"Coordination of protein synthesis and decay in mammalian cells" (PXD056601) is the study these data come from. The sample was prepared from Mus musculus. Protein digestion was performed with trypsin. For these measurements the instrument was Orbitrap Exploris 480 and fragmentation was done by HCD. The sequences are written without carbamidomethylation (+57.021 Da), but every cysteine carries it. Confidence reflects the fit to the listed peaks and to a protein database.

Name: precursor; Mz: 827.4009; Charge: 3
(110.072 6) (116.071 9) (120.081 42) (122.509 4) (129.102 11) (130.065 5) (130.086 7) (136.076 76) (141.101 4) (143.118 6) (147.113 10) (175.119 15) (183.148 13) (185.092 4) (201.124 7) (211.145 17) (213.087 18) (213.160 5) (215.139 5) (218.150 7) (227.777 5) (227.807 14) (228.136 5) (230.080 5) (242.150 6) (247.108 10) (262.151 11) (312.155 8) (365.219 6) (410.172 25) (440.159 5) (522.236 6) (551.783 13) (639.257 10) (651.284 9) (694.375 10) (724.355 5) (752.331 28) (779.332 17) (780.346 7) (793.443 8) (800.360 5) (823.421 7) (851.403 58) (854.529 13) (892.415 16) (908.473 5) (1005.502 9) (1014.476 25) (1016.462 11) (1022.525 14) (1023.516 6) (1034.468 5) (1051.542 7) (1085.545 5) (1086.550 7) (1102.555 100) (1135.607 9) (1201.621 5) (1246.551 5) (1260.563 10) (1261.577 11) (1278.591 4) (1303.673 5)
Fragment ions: [(147.113, "y1"), (218.150, "y2"), (365.219, "y3"), (694.375, "y6"), (793.443, "y7"), (908.473, "y8"), (1022.525, "y9"), (1135.607, "y10"), (800.360, "b7"), (1034.468, "b9"), (1246.551, "b11"), (129.102, "y1-H2O"), (130.086, "y1-NH3"), (201.124, "y2-NH3"), (1005.502, "y9-NH3"), (440.159, "b4-NH3"), (1016.462, "b9-H2O"), (120.081, "immonium F")]
Candidates: {"QPACLETFSPDVLNDVSELFAK": "99%"}
Monoisotopic mass: 2479.1941 Da
Mass error: -5.3 ppm
Backbone bonds with an ion: 11 of 21
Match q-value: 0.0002
Protein's organism: Mus musculus
Observed mass: 2479.181 Da
Order not fixed by the main ion series: Q1-T7, F8-S9, P10-D11, S17-L19
Another precursor seems to contribute: HGWEELVYYTVPLIQEMESR, charge 3, m/z 827.07; its peaks: y1 175.119, y2 262.151, y4 522.236, b5 639.257, b6 752.331, y6 779.332, b7 851.403, y7 892.415, b8 1014.476, y9 1102.555, y10 1201.621